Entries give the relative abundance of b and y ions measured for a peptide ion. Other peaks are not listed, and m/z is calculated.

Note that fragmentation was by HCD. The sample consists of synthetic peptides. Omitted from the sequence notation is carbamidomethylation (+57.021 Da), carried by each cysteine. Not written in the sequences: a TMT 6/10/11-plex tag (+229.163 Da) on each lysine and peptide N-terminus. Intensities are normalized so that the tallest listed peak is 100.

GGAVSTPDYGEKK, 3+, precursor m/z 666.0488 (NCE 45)
- peak_mz:287.19; height:15; ann:b1
- peak_mz:344.21; height:32; ann:b2
- peak_mz:367.27; height:8; ann:y2^2+
- peak_mz:376.28; height:37; ann:y1
- peak_mz:415.25; height:100; ann:b3
- peak_mz:431.79; height:2; ann:y3^2+
- peak_mz:460.30; height:6; ann:y4^2+
- peak_mz:514.32; height:62; ann:b4
- peak_mz:541.83; height:25; ann:y5^2+
- peak_mz:599.35; height:2; ann:y6^2+
- peak_mz:601.35; height:55; ann:b5
- peak_mz:647.87; height:11; ann:y7^2+
- peak_mz:698.40; height:2; ann:y8^2+
- peak_mz:702.40; height:24; ann:b6
- peak_mz:733.53; height:10; ann:y2
- peak_mz:741.91; height:3; ann:y9^2+
- peak_mz:810.94; height:1; ann:b12^2+
- peak_mz:862.58; height:3; ann:y3
- peak_mz:914.48; height:27; ann:b8
- peak_mz:919.60; height:9; ann:y4
- peak_mz:1077.54; height:3; ann:b9
- peak_mz:1082.66; height:11; ann:y5
- peak_mz:1134.56; height:2; ann:b10
- peak_mz:1197.69; height:4; ann:y6
- peak_mz:1263.61; height:3; ann:b11
- peak_mz:1294.74; height:12; ann:y7
- peak_mz:1482.82; height:2; ann:y9

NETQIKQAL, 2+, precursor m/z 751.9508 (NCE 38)
- peak_mz:132.10; height:3; ann:y1
- peak_mz:331.20; height:2; ann:y3
- peak_mz:344.21; height:58; ann:b1
- peak_mz:473.26; height:72; ann:b2
- peak_mz:574.30; height:38; ann:b3
- peak_mz:586.86; height:85; ann:b6^2+
- peak_mz:650.88; height:100; ann:b7^2+
- peak_mz:686.40; height:56; ann:b8^2+
- peak_mz:688.46; height:68; ann:y4
- peak_mz:702.36; height:88; ann:b4
- peak_mz:801.54; height:27; ann:y5
- peak_mz:815.45; height:49; ann:b5
- peak_mz:929.60; height:14; ann:y6
- peak_mz:1030.65; height:20; ann:y7
- peak_mz:1159.69; height:10; ann:y8
- peak_mz:1172.70; height:3; ann:b6

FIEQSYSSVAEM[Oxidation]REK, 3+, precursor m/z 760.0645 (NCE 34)
- peak_mz:331.21; height:30; ann:y3^2+
- peak_mz:376.28; height:100; ann:y1
- peak_mz:377.24; height:83; ann:b1
- peak_mz:404.73; height:9; ann:y4^2+
- peak_mz:490.32; height:39; ann:b2
- peak_mz:505.32; height:34; ann:y2
- peak_mz:619.37; height:59; ann:b3
- peak_mz:747.42; height:44; ann:b4
- peak_mz:808.45; height:8; ann:y4
- peak_mz:834.46; height:41; ann:b5
- peak_mz:951.48; height:7; ann:y14^2+
- peak_mz:997.52; height:20; ann:b6
- peak_mz:1084.55; height:12; ann:b7
- peak_mz:1171.58; height:18; ann:b8
- peak_mz:1270.65; height:9; ann:b9
- peak_mz:1341.69; height:8; ann:b10
- peak_mz:1470.73; height:11; ann:b11
- peak_mz:1901.95; height:7; ann:y14

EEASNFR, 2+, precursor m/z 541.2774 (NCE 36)
- peak_mz:175.12; height:79; ann:y1
- peak_mz:322.19; height:11; ann:y2
- peak_mz:359.21; height:32; ann:b1
- peak_mz:488.26; height:53; ann:b2
- peak_mz:559.29; height:48; ann:b3
- peak_mz:594.30; height:33; ann:y5
- peak_mz:646.32; height:40; ann:b4
- peak_mz:723.34; height:39; ann:y6
- peak_mz:760.37; height:100; ann:b5
- peak_mz:907.44; height:32; ann:b6

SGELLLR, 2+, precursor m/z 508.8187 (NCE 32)
- peak_mz:175.12; height:84; ann:y1
- peak_mz:288.20; height:5; ann:y2
- peak_mz:317.20; height:8; ann:b1
- peak_mz:374.22; height:2; ann:b2
- peak_mz:401.29; height:2; ann:y3
- peak_mz:503.27; height:40; ann:b3
- peak_mz:514.37; height:24; ann:y4
- peak_mz:616.35; height:67; ann:b4
- peak_mz:700.44; height:11; ann:y6
- peak_mz:729.43; height:100; ann:b5
- peak_mz:842.52; height:42; ann:b6

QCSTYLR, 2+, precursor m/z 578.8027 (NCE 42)
- peak_mz:175.12; height:100; ann:y1
- peak_mz:288.20; height:9; ann:y2
- peak_mz:358.23; height:23; ann:b1
- peak_mz:518.26; height:15; ann:b2
- peak_mz:552.31; height:6; ann:y4
- peak_mz:605.29; height:19; ann:b3
- peak_mz:639.35; height:7; ann:y5
- peak_mz:706.34; height:47; ann:b4
- peak_mz:799.38; height:18; ann:y6
- peak_mz:869.40; height:29; ann:b5

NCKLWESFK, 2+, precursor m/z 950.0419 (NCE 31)
- peak_mz:344.21; height:24; ann:b1
- peak_mz:376.28; height:100; ann:y1
- peak_mz:504.24; height:12; ann:b2
- peak_mz:523.34; height:43; ann:y2
- peak_mz:610.38; height:96; ann:y3
- peak_mz:645.36; height:25; ann:b6^2+
- peak_mz:739.42; height:61; ann:y4
- peak_mz:762.41; height:14; ann:b8^2+
- peak_mz:778.44; height:44; ann:y8^2+
- peak_mz:861.50; height:33; ann:b3
- peak_mz:925.50; height:81; ann:y5
- peak_mz:974.59; height:66; ann:b4
- peak_mz:1038.58; height:37; ann:y6
- peak_mz:1160.67; height:45; ann:b5
- peak_mz:1289.71; height:97; ann:b6
- peak_mz:1376.74; height:31; ann:b7

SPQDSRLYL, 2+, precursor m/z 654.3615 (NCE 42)
- peak_mz:132.10; height:7; ann:y1
- peak_mz:295.17; height:19; ann:y2
- peak_mz:317.20; height:71; ann:b1
- peak_mz:414.26; height:1; ann:b2
- peak_mz:450.74; height:27; ann:b6^2+
- peak_mz:496.26; height:2; ann:y8^2+
- peak_mz:507.28; height:3; ann:b7^2+
- peak_mz:542.31; height:20; ann:b3
- peak_mz:564.35; height:4; ann:y4
- peak_mz:588.81; height:3; ann:b8^2+
- peak_mz:651.38; height:100; ann:y5
- peak_mz:657.34; height:72; ann:b4
- peak_mz:744.37; height:16; ann:b5
- peak_mz:766.41; height:6; ann:y6
- peak_mz:894.47; height:4; ann:y7
- peak_mz:991.52; height:24; ann:y8